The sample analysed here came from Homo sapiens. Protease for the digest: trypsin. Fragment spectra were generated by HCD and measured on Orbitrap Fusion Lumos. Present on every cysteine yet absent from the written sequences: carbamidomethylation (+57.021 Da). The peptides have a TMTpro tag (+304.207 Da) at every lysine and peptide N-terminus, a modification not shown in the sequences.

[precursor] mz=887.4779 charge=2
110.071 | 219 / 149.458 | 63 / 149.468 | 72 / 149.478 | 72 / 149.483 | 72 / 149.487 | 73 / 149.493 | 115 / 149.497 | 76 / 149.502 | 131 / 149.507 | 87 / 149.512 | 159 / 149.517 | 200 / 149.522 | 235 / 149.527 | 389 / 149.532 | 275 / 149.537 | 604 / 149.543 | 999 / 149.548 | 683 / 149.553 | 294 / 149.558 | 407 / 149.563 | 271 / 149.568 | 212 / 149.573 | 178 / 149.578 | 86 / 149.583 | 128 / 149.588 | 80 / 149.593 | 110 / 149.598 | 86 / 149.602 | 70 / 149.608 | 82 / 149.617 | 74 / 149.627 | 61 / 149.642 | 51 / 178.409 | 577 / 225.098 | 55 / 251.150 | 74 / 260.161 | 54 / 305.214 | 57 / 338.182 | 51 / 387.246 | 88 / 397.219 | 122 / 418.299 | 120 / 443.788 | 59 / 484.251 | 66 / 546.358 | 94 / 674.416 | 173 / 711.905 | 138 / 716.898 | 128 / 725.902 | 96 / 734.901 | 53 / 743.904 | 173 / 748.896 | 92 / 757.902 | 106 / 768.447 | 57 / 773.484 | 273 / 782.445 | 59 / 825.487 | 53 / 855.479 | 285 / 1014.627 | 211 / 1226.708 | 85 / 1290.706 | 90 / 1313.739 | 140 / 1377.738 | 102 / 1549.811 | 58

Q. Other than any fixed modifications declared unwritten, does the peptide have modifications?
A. Yes. The peptide carries the following: oxidation on M7.

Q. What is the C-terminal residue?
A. Glutamine, written Q.

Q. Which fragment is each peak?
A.
precursor-CH4SO++: 855.479
b4: 773.484
immonium H: 110.071
b6: 1014.627
b3: 674.416
b9-CH4SO: 1313.739
y3: 397.219
b1: 418.299
b10++: 757.902
b9: 1377.738
b2: 546.358
b10-H2O++: 748.896
b8: 1290.706
b8-CH4SO: 1226.708
y4: 484.251
tag ion: 305.214
y2: 260.161

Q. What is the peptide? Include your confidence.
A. LQQVLQM[Oxidation]ESHIQ
Confidence: 99%
Competing matches: n/a

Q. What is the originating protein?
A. Importin subunit beta-1 (KPNB1, Q14974), residues 558 to 569.

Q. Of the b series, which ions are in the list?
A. b1, b2, b3, b4, b6, b8, b9 and b10.

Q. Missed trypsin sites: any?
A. No missed cleavages.